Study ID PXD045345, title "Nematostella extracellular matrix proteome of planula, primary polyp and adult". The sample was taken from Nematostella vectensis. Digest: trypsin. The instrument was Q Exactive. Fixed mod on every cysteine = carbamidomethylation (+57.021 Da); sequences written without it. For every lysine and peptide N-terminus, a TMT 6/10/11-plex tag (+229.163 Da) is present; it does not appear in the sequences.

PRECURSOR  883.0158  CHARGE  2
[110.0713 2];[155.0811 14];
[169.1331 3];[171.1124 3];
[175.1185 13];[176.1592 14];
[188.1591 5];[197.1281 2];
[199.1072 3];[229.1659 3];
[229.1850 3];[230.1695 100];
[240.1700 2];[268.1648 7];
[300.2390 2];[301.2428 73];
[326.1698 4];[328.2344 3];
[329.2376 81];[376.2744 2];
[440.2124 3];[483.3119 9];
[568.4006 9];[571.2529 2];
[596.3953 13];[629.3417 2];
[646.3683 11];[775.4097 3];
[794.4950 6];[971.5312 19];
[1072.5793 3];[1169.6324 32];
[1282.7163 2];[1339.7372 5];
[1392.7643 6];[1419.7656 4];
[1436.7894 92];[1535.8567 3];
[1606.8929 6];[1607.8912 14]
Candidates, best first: {"VPGLPTPVENMILR": "very strong, 99%"}
Error: -0.0 ppm; Cleavages seen: 9 of 13; Protein: MPN domain-containing protein (NEMVEDRAFT_v1g185061, A7S335); Residues: 667-680; Protein's organism: Nematostella vectensis; Precursor neutral mass: 1764.017 Da; Order not fixed by the main ion series: P7-V8, N10-L13
Peak assignments: whole tag at 230.1695 | y13 at 1436.7894 | b1 at 329.2376 | a1 at 301.2428 | y10 at 1169.6324 | y8 at 971.5312 | int PG at 155.0811 | b4 at 596.3953 | y1 at 175.1185 | y5 at 646.3683 | a4 at 568.4006 | b3 at 483.3119 | int PGL at 268.1648 | b6 at 794.4950 | y12 at 1339.7372 | y13-NH3 at 1419.7656 | int PVE at 326.1698 | int GL at 171.1124 | int PT at 199.1072 | int PVEN at 440.2124 | y9 at 1072.5793 | int PV-CO at 169.1331 | y6 at 775.4097 | int PVENM at 571.2529 | int PV at 197.1281 | y5-NH3 at 629.3417 | y11 at 1282.7163